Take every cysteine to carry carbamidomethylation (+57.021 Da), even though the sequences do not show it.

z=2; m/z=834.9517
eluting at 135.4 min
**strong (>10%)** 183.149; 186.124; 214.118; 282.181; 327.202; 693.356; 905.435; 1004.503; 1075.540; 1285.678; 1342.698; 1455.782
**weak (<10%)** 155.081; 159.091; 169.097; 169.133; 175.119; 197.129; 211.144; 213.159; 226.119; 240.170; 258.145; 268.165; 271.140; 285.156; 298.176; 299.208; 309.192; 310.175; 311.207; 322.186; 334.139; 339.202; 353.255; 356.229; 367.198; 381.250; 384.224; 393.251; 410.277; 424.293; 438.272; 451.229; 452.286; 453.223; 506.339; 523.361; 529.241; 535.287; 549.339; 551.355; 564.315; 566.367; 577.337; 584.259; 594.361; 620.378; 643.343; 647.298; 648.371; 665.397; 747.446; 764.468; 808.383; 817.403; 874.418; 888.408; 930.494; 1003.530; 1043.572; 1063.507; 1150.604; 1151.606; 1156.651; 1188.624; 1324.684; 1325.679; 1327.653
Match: NVLGPIAVPDEIEFR
Confidence: confident, 99%
Chemical formula: C76H121N19O23 | Calculated mass: 1667.8883 Da | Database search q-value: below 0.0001 | Taxon: Aquifex aeolicus | Measured neutral mass: 1667.889 Da | Order taken from the database: N1-V2
What each peak is:
mz,ion
175.119,y1
322.186,y2
451.229,y3
564.315,y4
693.356,y5
808.383,y6
905.435,y7
453.223,y7^2+
1004.503,y8
1075.540,y9
1188.624,y10
1285.678,y11
643.343,y11^2+
1342.698,y12
1455.782,y13
214.118,b2
327.202,b3
384.224,b4
594.361,b6
665.397,b7
764.468,b8
888.408,y7-17
1324.684,y12-18
1325.679,y12-17
309.192,b3-18
310.175,b3-17
367.198,b4-17
577.337,b6-17
648.371,b7-17
747.446,b8-17
186.124,a2
299.208,a3
356.229,a4
566.367,a6
155.081,int. GP
169.133,int. VP-28
183.149,int. PI-28
197.129,int. VP
211.144,int. PI
213.159,int. VL
268.165,int. LGP
282.181,int. PIA
339.202,int. GPIA
381.250,int. LGPI
584.259,int. PDEIE

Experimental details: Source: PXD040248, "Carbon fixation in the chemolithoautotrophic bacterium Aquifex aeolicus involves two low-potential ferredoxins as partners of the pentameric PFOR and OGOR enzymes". The sample comes from Aquifex aeolicus. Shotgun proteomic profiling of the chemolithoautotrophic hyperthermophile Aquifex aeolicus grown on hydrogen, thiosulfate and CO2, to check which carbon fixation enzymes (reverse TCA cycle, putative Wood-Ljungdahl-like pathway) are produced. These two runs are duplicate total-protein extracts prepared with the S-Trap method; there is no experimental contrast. The sample was digested using trypsin. Spectra from Q Exactive, fragmentation method HCD.